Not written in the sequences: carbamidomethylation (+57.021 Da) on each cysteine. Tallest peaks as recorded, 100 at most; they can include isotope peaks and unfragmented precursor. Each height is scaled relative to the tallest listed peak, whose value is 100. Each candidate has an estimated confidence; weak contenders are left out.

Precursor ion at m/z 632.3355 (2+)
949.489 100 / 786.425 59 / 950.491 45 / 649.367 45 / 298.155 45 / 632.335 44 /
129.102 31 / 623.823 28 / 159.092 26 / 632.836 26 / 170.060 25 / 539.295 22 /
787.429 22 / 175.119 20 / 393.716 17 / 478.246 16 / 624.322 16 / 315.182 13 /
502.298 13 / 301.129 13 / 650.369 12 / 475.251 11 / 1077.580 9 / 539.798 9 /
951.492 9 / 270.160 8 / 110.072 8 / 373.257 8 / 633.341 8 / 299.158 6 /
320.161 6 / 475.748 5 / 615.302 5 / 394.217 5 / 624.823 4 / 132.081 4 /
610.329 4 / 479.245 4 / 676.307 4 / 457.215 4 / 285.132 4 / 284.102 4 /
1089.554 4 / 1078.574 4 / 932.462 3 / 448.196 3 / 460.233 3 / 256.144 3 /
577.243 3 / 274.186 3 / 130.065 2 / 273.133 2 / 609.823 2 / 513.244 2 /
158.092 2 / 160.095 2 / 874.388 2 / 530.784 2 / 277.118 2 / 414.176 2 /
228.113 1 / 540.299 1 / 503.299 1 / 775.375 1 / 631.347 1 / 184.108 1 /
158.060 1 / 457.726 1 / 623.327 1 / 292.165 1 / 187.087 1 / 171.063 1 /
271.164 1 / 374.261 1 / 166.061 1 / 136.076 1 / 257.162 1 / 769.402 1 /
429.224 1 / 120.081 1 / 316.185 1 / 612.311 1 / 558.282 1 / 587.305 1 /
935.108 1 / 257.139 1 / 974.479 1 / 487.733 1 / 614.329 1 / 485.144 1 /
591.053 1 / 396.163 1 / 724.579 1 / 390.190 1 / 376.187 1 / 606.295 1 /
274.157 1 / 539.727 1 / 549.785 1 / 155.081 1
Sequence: WKYHFEVVR
Confidence: 99%
Mods: none | Formula: C62H86N16O13 | Monoisotopic mass: 1262.6560 Da | Mass error: +0.3 ppm | Share of listed intensity explained: 85% | Protein: Beta-1,3-galactosyl-O-glycosyl-glycoprotein beta-1,6-N-acetylglucosaminyltransferase 3 (GCNT3, O95395) | Location: 265-273 | Protein's organism: Homo sapiens
Ion assignments:
949.489,y7
786.425,y6
950.491,y7 iso1
649.367,y5
298.155,b2-17
632.335,parent(2+)
623.823,parent-17(2+)
159.092,immonium W
632.836,parent(2+) iso1
539.295,y8(2+)
787.429,y6 iso1
175.119,y1
393.716,y6(2+)
478.246,b3
624.322,parent-17(2+) iso1
315.182,b2
502.298,y4
301.129,int. YH
650.369,y5 iso1
475.251,y7(2+)
1077.580,y8
539.798,y8(2+) iso1
951.492,y7 iso2
110.072,immonium H
373.257,y3
633.341,parent(2+) iso2
299.158,b2-17 iso1
475.748,y7(2+) iso1
615.302,b4
394.217,y6(2+) iso1
624.823,parent-17(2+) iso2
479.245,b3 iso1
285.132,int. HF
1089.554,b8
1078.574,y8 iso1
932.462,y7-17
448.196,int. YHF
460.233,b3-18
577.243,int. YHFE
274.186,y2
273.133,int. YH-28
513.244,int. HFEV
158.092,y1-17
160.095,immonium W iso1
874.388,b6-17
530.784,y8-17(2+)
277.118,int. FE
414.176,int. HFE
540.299,y8(2+) iso2
503.299,y4 iso1
623.327,parent-18(2+)
292.165,int. KY
374.261,y3 iso1
136.076,immonium Y
257.162,y2-17
769.402,y6-17
429.224,int. KYH
120.081,immonium F
316.185,b2 iso1
587.305,a4
257.139,int. HF-28
376.187,int. FEV

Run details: The sample analysed here came from Homo sapiens. Enzyme: trypsin. These are HCD spectra.